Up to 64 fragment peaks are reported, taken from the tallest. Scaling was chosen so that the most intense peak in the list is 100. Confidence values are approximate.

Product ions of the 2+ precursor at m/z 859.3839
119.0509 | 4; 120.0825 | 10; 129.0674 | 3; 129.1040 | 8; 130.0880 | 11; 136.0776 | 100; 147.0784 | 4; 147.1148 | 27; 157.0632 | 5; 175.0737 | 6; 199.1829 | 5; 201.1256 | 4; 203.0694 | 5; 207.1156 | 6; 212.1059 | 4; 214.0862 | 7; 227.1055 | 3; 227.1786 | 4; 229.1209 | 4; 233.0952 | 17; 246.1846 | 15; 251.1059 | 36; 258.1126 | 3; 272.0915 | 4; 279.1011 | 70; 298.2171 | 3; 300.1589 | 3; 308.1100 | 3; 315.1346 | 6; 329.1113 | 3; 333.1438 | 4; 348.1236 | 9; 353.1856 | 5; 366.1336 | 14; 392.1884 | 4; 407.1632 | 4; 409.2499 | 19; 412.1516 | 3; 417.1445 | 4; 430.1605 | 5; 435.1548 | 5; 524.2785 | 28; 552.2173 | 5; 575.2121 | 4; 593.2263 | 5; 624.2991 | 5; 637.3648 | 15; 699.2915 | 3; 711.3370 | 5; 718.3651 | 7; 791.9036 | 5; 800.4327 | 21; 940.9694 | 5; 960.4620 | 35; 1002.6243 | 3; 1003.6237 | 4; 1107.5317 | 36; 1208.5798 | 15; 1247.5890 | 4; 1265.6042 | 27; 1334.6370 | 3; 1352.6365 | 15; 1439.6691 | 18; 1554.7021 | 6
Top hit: YDSSGTFC(cam)YLDYVK
Estimated probability: 99%
Modified residues: carbamidomethylation on C8; Precursor error: +11.1 ppm; Cleavages seen: 13 of 13; From protein: Crp/Fnr family transcriptional regulator (RAK27_03300, A0AAW9JQV1); Location: 69-82; Neutral mass: 1716.753 Da
Fragment assignments:
ion	m/z
imm(F)	120.0825
y1-18	129.1040
y1-17	130.0880
imm(Y)	136.0776
internal SS-28	147.0784
y1	147.1148
internal SS-18	157.0632
internal SS	175.0737
internal LD-28	201.1256
internal DS	203.0694
internal LD	229.1209
y2	246.1846
a2	251.1059
b2	279.1011
internal FC(cam)	308.1100
internal SSGT	333.1438
b3-18	348.1236
b3	366.1336
internal YLD	392.1884
y3	409.2499
b4-18	435.1548
y4	524.2785
internal C(cam)YLD	552.2173
b6-18	593.2263
y10-18(2+)	624.2991
y5	637.3648
y12-18(2+)	711.3370
y6	800.4327
y7	960.4620
y8	1107.5317
y9	1208.5798
y10-18	1247.5890
y10	1265.6042
y11-18	1334.6370
y11	1352.6365
y12	1439.6691
y13	1554.7021

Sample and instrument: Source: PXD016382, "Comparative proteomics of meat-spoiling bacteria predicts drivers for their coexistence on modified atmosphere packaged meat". Experimental condition: material: bacterial cells; medium: meat simulation medium; time: exponential growth phase. Proteolytic enzyme: trypsin. MS instrument: Q Exactive HF-X | fragmentation: HCD.